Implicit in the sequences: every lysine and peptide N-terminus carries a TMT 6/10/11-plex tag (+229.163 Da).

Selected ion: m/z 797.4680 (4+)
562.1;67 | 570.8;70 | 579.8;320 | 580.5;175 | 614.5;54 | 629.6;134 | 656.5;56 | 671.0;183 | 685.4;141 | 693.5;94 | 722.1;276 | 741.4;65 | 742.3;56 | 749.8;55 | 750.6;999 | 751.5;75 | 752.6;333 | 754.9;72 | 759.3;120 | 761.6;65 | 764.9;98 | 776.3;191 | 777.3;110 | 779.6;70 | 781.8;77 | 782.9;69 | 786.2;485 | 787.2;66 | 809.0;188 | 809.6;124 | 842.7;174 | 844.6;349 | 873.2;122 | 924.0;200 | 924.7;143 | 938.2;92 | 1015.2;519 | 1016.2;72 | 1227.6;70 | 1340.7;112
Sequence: VGTVVTPDNDIYIAGGQVPLKNTK
Confidence: 0.90
Also possible: -
PTMs: only the fixed ones | Formula: C135[13C]12H243N32[15N]3O42 | Monoisotopic mass: 3185.8268 Da | Share of listed intensity explained: 71% | Bond coverage: 10 of 23 | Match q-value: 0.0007 | Protein's organism: Homo sapiens
Marked peaks: [(579.8, "y6^2"), (629.6, "y7^2"), (693.5, "y8^2"), (722.1, "y9^2"), (750.6, "y10^2"), (842.7, "y12^2"), (562.1, "y12^3"), (924.0, "y13^2"), (685.4, "b5"), (1227.6, "b10"), (1340.7, "b11"), (671.0, "b11^2"), (752.6, "b12^2"), (809.0, "b13^2"), (844.6, "b14^2"), (873.2, "b15^2"), (1015.2, "b18^2"), (786.2, "y11^2 or b6")]

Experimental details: The analysed material came from Homo sapiens. The proteins were cleaved with trypsin. How were the spectra acquired? On Orbitrap Fusion Lumos, using CID. Fragments were measured at unit resolution, so match them within 0.5 m/z.